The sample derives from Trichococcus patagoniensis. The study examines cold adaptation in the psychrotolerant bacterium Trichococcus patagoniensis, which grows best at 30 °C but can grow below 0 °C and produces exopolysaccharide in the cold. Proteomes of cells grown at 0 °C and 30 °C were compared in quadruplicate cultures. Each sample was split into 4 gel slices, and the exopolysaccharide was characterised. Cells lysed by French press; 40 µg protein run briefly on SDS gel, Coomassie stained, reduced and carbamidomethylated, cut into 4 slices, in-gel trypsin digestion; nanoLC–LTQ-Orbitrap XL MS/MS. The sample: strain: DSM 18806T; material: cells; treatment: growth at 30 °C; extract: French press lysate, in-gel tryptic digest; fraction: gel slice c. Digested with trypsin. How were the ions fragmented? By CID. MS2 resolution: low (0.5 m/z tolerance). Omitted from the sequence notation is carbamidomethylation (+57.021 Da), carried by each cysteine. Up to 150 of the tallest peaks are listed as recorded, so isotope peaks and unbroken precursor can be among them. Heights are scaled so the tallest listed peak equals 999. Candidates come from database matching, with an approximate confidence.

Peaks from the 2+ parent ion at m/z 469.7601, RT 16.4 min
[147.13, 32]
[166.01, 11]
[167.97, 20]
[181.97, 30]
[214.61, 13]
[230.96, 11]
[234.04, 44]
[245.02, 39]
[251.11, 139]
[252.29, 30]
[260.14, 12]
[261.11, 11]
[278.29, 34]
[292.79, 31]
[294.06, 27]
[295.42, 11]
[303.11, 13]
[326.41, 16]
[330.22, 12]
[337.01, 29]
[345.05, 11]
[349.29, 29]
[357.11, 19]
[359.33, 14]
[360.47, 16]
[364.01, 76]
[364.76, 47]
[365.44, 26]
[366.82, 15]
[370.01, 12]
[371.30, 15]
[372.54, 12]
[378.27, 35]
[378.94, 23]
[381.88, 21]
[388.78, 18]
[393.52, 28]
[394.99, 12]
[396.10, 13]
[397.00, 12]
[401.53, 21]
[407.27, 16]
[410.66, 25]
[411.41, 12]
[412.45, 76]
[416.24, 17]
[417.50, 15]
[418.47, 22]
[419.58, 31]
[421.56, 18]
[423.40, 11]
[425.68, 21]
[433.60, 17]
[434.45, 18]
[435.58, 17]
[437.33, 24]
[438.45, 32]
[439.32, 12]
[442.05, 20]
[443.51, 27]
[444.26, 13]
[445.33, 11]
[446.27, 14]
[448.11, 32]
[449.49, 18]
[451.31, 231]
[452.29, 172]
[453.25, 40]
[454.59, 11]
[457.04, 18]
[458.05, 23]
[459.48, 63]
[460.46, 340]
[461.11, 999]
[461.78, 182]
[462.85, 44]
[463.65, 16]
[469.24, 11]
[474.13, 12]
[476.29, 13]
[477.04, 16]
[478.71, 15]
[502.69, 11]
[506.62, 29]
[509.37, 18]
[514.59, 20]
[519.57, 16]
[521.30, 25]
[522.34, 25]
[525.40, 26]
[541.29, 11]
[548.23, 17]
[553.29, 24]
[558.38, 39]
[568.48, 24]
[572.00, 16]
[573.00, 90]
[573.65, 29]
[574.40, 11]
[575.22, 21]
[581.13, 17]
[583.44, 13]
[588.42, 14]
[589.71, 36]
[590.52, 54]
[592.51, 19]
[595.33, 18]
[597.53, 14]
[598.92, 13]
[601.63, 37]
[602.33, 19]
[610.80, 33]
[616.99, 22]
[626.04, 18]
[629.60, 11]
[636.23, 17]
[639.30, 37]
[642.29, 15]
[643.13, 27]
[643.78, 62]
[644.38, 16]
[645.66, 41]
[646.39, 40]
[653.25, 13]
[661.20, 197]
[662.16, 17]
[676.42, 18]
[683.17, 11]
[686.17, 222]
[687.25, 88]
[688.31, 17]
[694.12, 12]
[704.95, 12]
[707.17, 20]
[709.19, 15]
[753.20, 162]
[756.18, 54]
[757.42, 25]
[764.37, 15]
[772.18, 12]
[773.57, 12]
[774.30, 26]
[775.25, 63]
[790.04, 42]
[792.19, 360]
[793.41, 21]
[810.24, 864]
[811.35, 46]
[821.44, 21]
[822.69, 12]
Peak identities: {"448.11": "y4", "753.20": "y7", "810.24": "y8", "661.20": "b7", "792.19": "b8", "167.97": "b2-H2O", "774.30": "b8-H2O", "775.25": "b8-NH3", "460.46": "precursor-H2O²⁺", "662.16": "b7 iso1", "811.35": "y8 iso1"}
Proposed peptides:
1. KGGTFVAMK - 0.99
PTMs: none
Molecular formula: C42H71N11O11S
Calculated monoisotopic mass: 937.5055 Da
Matched intensity: 30%
Protein: Ribosomal RNA small subunit methyltransferase G (rsmG, A0A2T5IID8)
Location: 166-174
Precursor neutral mass: 937.506 Da
Residues whose order the peaks leave open: G3-F5, V6-A7